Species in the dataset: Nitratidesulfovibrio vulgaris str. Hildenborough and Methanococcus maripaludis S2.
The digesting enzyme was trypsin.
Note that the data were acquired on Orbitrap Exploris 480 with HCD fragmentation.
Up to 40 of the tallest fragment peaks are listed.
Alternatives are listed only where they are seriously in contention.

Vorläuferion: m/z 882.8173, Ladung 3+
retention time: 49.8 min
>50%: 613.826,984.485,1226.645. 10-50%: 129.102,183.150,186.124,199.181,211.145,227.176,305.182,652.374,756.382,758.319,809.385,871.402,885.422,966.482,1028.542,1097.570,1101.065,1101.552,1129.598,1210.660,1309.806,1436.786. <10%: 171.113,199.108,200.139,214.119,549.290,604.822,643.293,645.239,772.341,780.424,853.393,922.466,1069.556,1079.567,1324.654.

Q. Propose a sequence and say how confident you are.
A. ILIDEGDEVIIPIPTFTQYAISAK
Probability: 99%

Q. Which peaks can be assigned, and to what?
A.
  1226.65 y11
  613.83 y11^2
  984.49 b9
  1097.57 b10
  1436.79 y13
  183.15 internal-IP-CO
  885.42 b8
  1028.54 y9
  211.15 internal-IP
  227.18 b2
  1129.60 y10
  756.38 b7
  199.18 a2
  652.37 y6
  966.48 b9-H2O
  129.10 y1-H2O
  305.18 y3
  1210.66 b11
  199.11 internal-PT
  604.82 y11-H2O^2
  200.14 y2-H2O
  780.42 y7
  171.11 internal-PT-CO
  1079.57 b10-H2O